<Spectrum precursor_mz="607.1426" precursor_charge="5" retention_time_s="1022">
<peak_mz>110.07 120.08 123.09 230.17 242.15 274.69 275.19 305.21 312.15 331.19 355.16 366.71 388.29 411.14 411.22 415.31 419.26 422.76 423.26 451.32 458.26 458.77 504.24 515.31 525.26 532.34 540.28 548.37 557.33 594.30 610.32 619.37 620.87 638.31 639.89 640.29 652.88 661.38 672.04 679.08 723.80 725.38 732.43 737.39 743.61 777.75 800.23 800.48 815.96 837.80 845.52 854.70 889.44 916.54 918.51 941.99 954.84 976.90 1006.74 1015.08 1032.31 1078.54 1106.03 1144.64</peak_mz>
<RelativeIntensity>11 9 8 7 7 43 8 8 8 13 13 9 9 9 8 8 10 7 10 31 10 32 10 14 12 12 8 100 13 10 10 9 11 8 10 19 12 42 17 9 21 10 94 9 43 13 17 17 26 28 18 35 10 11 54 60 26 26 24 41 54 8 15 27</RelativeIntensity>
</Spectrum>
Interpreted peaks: 274.69: y2 2+, 305.21: tag ion, 355.16: int(PEQ), 419.26: b1, 451.32: y1, 515.31: b2-NH3, 525.26: int(PEQAV), 532.34: b2, 548.37: y2, 640.29: int(PEQAVD), 661.38: b3, 732.43: b4, 845.52: b5, 916.54: b6, 1144.64: b8
Peptide candidates: {"[TMTpro]-NLEALALDLMEPEQAVDLTLPK[TMTpro]": "strong"}
Modifications: a TMTpro tag on the N-terminus and a TMTpro tag on K22
Elemental formula: C123[13C]14H229N27[15N]4O42S
Monoisotopic mass: 3030.6808 Da
Mass error: -1.4 ppm
Explained intensity: 35%
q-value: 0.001
Source protein: X-ray repair cross-complementing protein 6 (XRCC6, P12956)
Precursor neutral mass: 3030.677 Da
Order not fixed by the main ion series: L7-D8, L9-L20

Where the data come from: Sample species: Homo sapiens. Digestion: trypsin. MS2 spectra: HCD, acquired on Orbitrap Astral.